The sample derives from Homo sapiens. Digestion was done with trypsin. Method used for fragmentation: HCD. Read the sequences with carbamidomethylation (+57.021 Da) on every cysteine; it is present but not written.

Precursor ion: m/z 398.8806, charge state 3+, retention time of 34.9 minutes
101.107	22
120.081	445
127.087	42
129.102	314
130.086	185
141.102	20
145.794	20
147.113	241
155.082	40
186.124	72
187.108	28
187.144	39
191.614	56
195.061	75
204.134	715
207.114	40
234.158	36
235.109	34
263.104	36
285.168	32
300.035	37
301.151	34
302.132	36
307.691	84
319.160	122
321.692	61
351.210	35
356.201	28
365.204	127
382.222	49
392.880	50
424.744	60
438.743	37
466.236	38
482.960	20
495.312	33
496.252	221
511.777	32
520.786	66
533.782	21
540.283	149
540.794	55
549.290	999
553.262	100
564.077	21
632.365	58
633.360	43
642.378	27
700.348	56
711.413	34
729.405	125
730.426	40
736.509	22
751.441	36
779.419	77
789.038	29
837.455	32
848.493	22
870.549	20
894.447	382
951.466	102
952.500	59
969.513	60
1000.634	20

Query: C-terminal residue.
That is lysine (K).

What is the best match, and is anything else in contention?
PGARIFSFDGK [confident, 99%]

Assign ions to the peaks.
101.107 = Imm-K | 120.081 = Imm-F | 127.087 = a2+ | 129.102 = y1-H2O+ | 130.086 = y1-NH3+ | 147.113 = y1+ | 155.082 = b2+ | 186.124 = y2-H2O+ | 187.108 = y2-NH3+ | 191.614 = b4++ | 204.134 = y2+ | 207.114 = internal-FS-CO | 235.109 = internal-FS | 263.104 = internal-FD | 285.168 = internal-GAR | 301.151 = y3-H2O+ | 302.132 = y3-NH3+ | 319.160 = y3+ | 321.692 = b6++ | 356.201 = b7-H2O++ | 365.204 = b7++ | 382.222 = b4+ | 392.880 = parent-H2O+++ | 438.743 = b8++ | 466.236 = y4+ | 495.312 = b5+ | 496.252 = b9++ | 511.777 = y9-H2O++ | 520.786 = y9++ | 540.283 = y10-H2O++ | 549.290 = y10++ | 553.262 = y5+ | 642.378 = b6+ | 729.405 = b7+ | 952.500 = y8-NH3+ | 969.513 = y8+